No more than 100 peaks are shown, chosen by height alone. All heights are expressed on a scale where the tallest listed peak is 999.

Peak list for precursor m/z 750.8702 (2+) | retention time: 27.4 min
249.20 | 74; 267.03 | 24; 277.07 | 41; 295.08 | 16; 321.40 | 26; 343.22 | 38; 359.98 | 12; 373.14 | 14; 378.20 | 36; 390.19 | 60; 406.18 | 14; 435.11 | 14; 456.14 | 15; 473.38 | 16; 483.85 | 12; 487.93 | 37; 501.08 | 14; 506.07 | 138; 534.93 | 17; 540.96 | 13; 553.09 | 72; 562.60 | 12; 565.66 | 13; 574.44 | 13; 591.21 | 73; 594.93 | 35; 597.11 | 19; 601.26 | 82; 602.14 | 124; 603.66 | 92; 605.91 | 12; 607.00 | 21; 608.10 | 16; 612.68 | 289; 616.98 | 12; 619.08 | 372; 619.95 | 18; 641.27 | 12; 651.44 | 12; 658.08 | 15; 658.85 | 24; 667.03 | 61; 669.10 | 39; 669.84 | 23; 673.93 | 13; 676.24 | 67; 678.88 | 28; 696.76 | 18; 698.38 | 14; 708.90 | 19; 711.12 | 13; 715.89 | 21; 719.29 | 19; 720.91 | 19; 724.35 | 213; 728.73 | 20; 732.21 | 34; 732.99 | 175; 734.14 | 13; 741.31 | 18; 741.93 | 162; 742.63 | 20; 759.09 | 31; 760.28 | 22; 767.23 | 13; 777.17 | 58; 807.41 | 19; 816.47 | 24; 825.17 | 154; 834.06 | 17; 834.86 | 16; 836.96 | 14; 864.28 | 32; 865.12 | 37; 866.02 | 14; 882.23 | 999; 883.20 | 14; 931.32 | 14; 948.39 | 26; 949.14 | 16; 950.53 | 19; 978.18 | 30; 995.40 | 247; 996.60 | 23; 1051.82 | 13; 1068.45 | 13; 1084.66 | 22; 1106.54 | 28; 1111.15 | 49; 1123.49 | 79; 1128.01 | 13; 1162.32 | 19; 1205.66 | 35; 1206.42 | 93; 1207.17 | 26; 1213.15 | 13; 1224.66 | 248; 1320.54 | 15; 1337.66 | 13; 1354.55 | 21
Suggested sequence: YITQIGTGNYNEK
Probability correct: 0.99
Not ruled out: none close
Monoisotopic mass: 1499.7256 Da | Precursor error: +0.1 ppm | Neutral mass: 1499.726 Da | Order not shown by the fragments: Y1-I2, N11-E12
Interpreted peaks: 390.19 (y3); 553.09 (y4); 667.03 (y5); 724.35 (y6); 825.17 (y7); 882.23 (y8); 995.40 (y9); 1123.49 (y10); 1224.66 (y11); 612.68 (y11(2+)); 277.07 (b2); 378.20 (b3); 506.07 (b4); 619.08 (b5); 676.24 (b6); 777.17 (b7); 948.39 (b9); 1354.55 (b12); 864.28 (y8-H2O); 865.12 (y8-NH3); 1206.42 (y11-H2O); 603.66 (y11-H2O(2+)); 601.26 (b5-H2O); 602.14 (b5-NH3); 249.20 (a2); 591.21 (a5); 741.93 (p-H2O(2+)); 619.95 (b5 iso1); 866.02 (y8-NH3 iso1); 883.20 (y8 iso1); 996.60 (y9 iso1)

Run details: Digestion enzyme: trypsin. The peptide ions were fragmented by CID; the mass spectrometer was Orbitrap Fusion Lumos. Fragments were measured at unit resolution, so match them within 0.5 m/z.